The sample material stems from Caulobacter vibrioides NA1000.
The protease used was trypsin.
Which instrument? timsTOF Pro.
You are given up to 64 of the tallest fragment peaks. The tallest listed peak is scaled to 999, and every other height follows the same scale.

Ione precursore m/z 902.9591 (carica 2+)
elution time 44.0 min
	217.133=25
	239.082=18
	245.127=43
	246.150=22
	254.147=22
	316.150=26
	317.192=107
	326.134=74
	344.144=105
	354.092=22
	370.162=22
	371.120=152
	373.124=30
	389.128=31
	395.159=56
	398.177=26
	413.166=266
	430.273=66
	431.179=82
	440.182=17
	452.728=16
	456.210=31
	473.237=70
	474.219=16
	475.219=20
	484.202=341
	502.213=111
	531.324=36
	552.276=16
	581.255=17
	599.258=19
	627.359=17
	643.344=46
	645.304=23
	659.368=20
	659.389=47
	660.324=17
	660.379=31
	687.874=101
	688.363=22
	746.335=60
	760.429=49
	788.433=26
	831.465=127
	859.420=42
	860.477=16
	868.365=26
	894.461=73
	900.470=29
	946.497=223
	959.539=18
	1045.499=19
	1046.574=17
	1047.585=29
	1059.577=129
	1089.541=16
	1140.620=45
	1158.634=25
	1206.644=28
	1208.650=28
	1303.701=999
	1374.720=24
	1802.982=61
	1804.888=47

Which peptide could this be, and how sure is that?
DDLSAPFLDATQTLAAR (prob. 99%)

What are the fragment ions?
{"internal-PF-28": 217.133, "internal-PF": 245.127, "a3": 316.150, "y3": 317.192, "b3-18": 326.134, "b3": 344.144, "b4-18": 413.166, "y4": 430.273, "b4": 431.179, "internal-PFLD": 473.237, "a5": 474.219, "b5-18": 484.202, "b5": 502.213, "y5": 531.324, "b6-18": 581.255, "b6": 599.258, "y12-18(2+)": 643.344, "y6": 659.389, "y13(2+)": 687.874, "b7": 746.335, "y7": 760.429, "y8": 831.465, "b8": 859.420, "y9": 946.497, "b10": 1045.499, "y10": 1059.577, "y11": 1206.644, "y12": 1303.701, "y13": 1374.720}

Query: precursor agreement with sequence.
The expected m/z is 902.9574, making the error +1.9 ppm.

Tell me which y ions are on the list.
y3, y4, y5, y6, y7, y8, y9, y10, y11, y12 and y13.

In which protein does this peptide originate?
Aspartate racemase (CCNA_02113, A0A0H3C877), residues 198 to 214.